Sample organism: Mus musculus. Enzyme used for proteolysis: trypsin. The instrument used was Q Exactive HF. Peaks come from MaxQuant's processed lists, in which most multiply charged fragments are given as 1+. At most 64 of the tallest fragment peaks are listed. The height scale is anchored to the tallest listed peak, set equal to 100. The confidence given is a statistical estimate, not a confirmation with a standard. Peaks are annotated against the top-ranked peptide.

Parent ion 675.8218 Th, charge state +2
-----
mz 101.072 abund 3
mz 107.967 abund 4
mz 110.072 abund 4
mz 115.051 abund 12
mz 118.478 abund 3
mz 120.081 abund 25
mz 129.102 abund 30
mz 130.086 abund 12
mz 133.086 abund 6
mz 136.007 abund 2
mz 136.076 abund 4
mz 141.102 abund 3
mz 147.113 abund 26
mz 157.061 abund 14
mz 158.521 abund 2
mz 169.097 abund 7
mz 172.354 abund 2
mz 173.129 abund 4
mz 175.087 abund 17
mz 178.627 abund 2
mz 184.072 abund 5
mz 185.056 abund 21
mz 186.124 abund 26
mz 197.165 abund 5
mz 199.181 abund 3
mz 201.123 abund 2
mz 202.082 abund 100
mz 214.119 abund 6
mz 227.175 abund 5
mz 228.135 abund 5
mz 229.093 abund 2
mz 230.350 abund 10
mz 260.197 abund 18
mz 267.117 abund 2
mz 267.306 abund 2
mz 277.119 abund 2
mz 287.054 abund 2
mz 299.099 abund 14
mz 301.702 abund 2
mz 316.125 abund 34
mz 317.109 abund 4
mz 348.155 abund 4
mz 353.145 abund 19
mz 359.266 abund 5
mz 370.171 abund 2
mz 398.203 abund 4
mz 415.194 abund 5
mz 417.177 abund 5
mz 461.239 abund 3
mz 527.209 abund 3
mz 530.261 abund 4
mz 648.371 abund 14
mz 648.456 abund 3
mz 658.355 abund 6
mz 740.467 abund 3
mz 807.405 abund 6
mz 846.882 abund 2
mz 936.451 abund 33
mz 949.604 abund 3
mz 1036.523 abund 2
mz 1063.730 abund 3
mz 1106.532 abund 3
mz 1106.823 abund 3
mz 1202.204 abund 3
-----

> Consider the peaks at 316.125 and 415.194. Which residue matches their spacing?
gap=99.069; residue=valine (V); residue mass=99.068

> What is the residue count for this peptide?
Number of residues: 11.

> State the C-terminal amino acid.
Residue: lysine (K).

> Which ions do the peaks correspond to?
129.102 y1-H2O, 130.086 y1-NH3, 147.113 y1, 184.072 b2-H2O, 185.056 b2-NH3, 186.124 int NV-CO, 202.082 b2, 214.119 int NV, 229.093 int NN, 260.197 y2, 299.099 b3-NH3, 316.125 b3, 359.266 y3, 415.194 b4, 527.209 b5-NH3, 807.405 y6, 936.451 y7

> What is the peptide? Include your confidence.
SNNVEM[+15.9949]DWVLK (prob. 95%)